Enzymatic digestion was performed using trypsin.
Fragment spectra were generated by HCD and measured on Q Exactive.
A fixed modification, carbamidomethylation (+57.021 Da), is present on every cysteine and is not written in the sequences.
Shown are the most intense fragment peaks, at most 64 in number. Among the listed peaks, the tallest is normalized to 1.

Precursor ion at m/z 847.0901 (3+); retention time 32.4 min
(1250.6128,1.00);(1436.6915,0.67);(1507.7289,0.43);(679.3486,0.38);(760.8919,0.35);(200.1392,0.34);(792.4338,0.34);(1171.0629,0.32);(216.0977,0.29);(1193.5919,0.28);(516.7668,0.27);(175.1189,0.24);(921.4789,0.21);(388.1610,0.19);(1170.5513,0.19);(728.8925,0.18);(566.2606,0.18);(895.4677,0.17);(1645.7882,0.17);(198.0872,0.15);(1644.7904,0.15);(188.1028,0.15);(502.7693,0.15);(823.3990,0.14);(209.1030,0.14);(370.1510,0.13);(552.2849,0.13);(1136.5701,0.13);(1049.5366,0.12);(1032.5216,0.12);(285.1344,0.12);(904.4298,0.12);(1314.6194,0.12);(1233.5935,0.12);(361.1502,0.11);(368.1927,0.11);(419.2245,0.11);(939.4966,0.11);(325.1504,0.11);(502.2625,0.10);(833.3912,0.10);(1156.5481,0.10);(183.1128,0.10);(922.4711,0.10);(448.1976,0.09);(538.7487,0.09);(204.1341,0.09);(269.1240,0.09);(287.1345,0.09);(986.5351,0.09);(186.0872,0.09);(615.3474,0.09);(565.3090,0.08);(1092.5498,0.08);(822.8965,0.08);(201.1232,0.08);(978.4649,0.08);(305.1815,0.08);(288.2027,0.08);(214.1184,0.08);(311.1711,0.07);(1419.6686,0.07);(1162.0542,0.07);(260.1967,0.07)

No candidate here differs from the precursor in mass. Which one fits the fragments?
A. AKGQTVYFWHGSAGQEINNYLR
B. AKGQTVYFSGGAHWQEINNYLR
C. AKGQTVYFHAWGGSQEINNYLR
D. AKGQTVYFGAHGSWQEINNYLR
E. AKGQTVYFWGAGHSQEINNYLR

C
Matched b and y ions per candidate: 12 for A, 12 for B, 20 for C, 12 for D and 13 for E.

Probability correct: 99%
Ion assignments:
175.12: y1
288.20: y2
565.31: y4
679.35: y5
792.43: y6
921.48: y7
1049.54: y8
1136.57: y9
1193.59: y10
1250.61: y11
1436.69: y12
1507.73: y13
1644.79: y14
822.90: y14^2+
1170.55: y20^2+
200.14: b2
895.47: b8
1032.52: b9
516.77: b9^2+
552.28: b10^2+
1233.59: y11-17
1419.67: y12-17
1162.05: y20-17^2+
183.11: b2-17
368.19: b4-17
186.09: internal GQ
201.12: internal TV
209.10: internal HA
269.12: internal GQT-18
285.13: internal FH
287.13: internal GQT
388.16: internal WGGS
448.20: internal YFH
823.40: y14^2+ 13C
1171.06: y20^2+ 13C
1645.79: y14 13C
Probably co-isolated: NTYGTGCFLLM[Oxidation]NTGK/2 at m/z 846.89, with y2 204.13, b2 216.10, y3 305.18, y4 419.22, y5 566.26, y8 939.50, y10 1156.55, y12 1314.62